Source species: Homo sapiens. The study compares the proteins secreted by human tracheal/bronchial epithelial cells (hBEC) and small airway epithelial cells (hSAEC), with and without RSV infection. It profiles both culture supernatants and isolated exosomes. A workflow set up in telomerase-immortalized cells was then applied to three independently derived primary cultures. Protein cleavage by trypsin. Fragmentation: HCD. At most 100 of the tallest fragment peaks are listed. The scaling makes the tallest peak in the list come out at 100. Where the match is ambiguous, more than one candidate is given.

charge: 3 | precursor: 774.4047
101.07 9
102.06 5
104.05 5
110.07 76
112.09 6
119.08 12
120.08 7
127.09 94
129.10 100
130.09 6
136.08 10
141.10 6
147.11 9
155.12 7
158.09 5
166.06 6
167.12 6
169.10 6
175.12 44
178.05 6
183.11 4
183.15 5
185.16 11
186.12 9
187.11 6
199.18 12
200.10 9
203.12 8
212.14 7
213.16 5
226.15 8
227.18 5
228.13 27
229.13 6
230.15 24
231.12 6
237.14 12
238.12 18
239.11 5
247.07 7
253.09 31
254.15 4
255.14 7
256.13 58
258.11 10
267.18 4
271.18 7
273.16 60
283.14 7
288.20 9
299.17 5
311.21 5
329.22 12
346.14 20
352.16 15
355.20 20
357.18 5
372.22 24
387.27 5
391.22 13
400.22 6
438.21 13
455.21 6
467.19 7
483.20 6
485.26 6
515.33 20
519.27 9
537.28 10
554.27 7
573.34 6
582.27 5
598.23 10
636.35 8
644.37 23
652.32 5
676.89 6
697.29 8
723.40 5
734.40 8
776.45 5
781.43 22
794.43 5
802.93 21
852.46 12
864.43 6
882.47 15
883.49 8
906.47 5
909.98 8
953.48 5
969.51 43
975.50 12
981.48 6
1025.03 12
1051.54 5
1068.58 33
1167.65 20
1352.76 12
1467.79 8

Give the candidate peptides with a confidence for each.
- (carb)-TKVMDVHDGKVVSTHEQVLR | 98%

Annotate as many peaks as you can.
immonium Q 101.07 | immonium E 102.06 | immonium M 104.05 | immonium H 110.07 | immonium R-NH3 112.09 | y1-NH3 158.09 | int(VS-H2O) 169.10 | y1 175.12 | int(VL-CO) 185.16 | int(GK) 186.12 | int(VS) 187.11 | int(VM-CO) 203.12 | int(VL) 213.16 | int(QV) 228.13 | int(VM) 231.12 | int(VH) 237.14 | int(TH) 239.11 | int(MD) 247.07 | int(HD) 253.09 | b2-H2O 255.14 | b2-NH3 256.13 | int(EQ) 258.11 | y2-NH3 271.18 | b2 273.16 | y2 288.20 | int(VMD) 346.14 | int(DVH) 352.16 | b3-NH3 355.20 | int(EQV) 357.18 | b3 372.22 | y3 387.27 | y6++ 391.22 | int(DGKV) 400.22 | int(HDGK) 438.21 | int(DVHD) 467.19 | int(MDVH) 483.20 | y8++ 485.26 | y4 515.33 | y5 644.37 | y12++ 676.89 | y13++ 734.40 | y6 781.43 | y14++ 802.93 | y15++ 852.46 | y7 882.47 | y16++ 909.98 | y8 969.51 | y17++ 975.50 | y18++ 1025.03 | y9 1068.58 | y10 1167.65 | y12 1352.76 | y13 1467.79

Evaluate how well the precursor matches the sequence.
Computed m/z 774.4059, giving -1.5 ppm error.

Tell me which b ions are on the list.
b2 and b3.